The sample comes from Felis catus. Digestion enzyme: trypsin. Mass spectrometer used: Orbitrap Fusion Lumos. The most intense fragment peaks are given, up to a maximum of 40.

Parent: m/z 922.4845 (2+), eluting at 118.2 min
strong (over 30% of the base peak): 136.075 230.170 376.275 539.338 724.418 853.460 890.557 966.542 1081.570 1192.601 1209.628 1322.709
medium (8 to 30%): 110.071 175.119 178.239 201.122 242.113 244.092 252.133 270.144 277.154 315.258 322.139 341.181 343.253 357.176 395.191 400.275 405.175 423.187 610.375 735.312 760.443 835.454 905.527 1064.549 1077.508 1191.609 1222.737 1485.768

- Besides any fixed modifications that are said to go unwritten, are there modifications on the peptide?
  Yes. Present: a TMT 6/10/11-plex tag on K14.

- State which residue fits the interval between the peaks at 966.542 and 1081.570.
  Observed difference: 115.028. Matching residue: aspartate (D). Residue mass: 115.027.

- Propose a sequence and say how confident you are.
  VTSAYLQDIENAYK[TMT6plex]
Probability: 99%

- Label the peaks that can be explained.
  136.075 Imm-Y | 201.122 b2 | 230.170 intact tag | 244.092 int(QD) | 270.144 b3-H2O | 277.154 int(YL) | 322.139 int(SAY) | 341.181 b4-H2O | 357.176 int(LQD) | 376.275 y1 | 423.187 int(TSAY) | 539.338 y2 | 610.375 y3 | 724.418 y4 | 835.454 y5-H2O | 853.460 y5 | 966.542 y6 | 1064.549 y7-NH3 | 1081.570 y7 | 1191.609 y8-H2O | 1192.601 y8-NH3 | 1209.628 y8 | 1322.709 y9 | 1485.768 y10

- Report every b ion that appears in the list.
  b2.

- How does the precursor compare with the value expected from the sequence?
  A theoretical m/z of 922.4856 puts the error at -1.2 ppm.

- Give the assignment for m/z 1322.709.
  That peak, m/z 1322.709, is y9: the last 9 residues (LQDIENAYK), charge 1+.

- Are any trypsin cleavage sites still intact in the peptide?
  No.